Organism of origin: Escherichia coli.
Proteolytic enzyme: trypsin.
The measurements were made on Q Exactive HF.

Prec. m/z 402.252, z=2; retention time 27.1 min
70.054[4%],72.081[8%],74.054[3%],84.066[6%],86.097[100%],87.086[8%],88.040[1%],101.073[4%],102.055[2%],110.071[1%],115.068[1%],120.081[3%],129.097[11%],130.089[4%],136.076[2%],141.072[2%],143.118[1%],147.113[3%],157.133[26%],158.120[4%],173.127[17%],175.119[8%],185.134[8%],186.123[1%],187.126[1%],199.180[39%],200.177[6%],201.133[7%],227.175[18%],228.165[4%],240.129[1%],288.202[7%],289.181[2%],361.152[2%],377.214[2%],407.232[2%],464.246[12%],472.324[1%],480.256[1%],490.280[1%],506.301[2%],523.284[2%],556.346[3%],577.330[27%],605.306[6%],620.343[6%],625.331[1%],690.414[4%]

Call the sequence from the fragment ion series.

From precursor m/z 402.252 and charge 2+, the neutral mass comes to 802.489 Da.

The y ladder begins at 19.018 (water plus a proton) and is read from the C-terminus:
y1 175.119: +156.101 = R
y3 377.214: +202.095 = a gap that could be A + M, or T + T
y4 464.246: +87.032 = S
y5 577.330: +113.084 = L/I
y6 690.414: +113.084 = L/I
MH+ - last y ion: 113.08 = L/I

Putting the steps together: LLLS(202.095 Da)R. This is not a full sequence. L is written for L/I.

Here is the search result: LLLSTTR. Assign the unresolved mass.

202.095 Da is TT, whose residues add up to 202.095.
Whole peptide: calculated 802.491 Da, measured 802.489.

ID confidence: 0.99
Interpreted peaks:
mz,ion
86.097,L/I immonium
175.119,y_1
199.180,a_2
227.175,b_2
377.214,y_3
464.246,y_4
577.330,y_5
690.414,y_6